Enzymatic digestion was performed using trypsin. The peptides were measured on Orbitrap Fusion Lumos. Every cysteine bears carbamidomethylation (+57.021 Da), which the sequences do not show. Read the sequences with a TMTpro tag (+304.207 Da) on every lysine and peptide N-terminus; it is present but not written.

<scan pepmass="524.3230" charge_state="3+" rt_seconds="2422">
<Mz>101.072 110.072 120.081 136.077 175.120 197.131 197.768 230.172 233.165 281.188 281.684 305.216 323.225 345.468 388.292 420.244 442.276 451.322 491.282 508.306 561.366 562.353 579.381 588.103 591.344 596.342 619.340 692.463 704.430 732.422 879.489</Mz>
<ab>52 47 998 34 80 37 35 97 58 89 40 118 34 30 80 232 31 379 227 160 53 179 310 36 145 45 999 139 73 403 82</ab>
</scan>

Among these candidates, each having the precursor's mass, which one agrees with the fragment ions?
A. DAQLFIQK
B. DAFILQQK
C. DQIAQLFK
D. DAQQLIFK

Best fit: A

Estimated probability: 99%
Interpreted peaks:
451.322  y1
579.381  y2
692.463  y3
420.244  b1
491.282  b2
619.340  b3
732.422  b4
879.489  b5
562.353  y2-17
281.684  y2-17^2
591.344  a3
704.430  a4
101.072  immonium Q
120.081  immonium F
305.216  tag ion